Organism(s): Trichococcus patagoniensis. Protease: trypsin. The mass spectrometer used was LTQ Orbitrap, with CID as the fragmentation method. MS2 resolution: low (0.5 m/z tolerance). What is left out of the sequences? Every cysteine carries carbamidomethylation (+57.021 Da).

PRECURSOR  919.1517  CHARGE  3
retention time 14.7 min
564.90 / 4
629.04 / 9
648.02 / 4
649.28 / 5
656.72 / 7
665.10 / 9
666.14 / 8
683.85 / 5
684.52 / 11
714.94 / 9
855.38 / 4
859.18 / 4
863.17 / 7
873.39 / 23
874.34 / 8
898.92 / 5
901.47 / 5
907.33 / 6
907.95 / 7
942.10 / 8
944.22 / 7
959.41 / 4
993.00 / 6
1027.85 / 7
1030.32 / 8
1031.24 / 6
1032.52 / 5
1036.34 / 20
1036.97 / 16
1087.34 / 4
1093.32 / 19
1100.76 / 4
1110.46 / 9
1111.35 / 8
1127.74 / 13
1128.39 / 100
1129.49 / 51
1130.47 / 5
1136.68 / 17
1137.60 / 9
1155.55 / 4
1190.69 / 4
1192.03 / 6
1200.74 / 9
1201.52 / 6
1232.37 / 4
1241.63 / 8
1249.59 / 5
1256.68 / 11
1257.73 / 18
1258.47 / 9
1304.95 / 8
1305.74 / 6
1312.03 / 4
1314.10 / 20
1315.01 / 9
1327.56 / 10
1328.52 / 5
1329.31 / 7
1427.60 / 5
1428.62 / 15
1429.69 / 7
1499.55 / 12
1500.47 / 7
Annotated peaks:
y11+: 1128.39
y11+ isotope: 1129.49
y8+: 873.39
y21++: 1036.34
y26++: 1314.10
y22++: 1093.32
y25++: 1257.73
y23++: 1136.68
b14+: 1428.62
b15+: 1499.55
y12+: 1256.68
b6+: 684.52
y13+: 1327.56
y12++: 629.04
y11-H2O+: 1110.46
y24++: 1200.74
b13++: 665.10
b14++: 714.94
b25++: 1241.63
y11-H2O+ isotope: 1111.35
b10+: 1030.32
b19++: 942.10
y8+ isotope: 874.34
b15+ isotope: 1500.47
b14+ isotope: 1429.69
b10+ isotope: 1031.24
y20++: 993.00
y18++: 898.92
y13+ isotope: 1328.52
b11+: 1087.34
b9+: 959.41
b24++: 1190.69
Candidates, best first:
1. KLNQSISSTAGNQVAKPSAPQSNATQK (0.99)
Modified residues: none
Precursor error: +2.6 ppm
Matched intensity: 70%
Backbone bonds with an ion: 17 of 26
Species: Trichococcus patagoniensis
Measured neutral mass: 2754.433 Da
Order taken from the database: S8-T9, N12-Q13, P17-A19, P20-A24, Q26-K27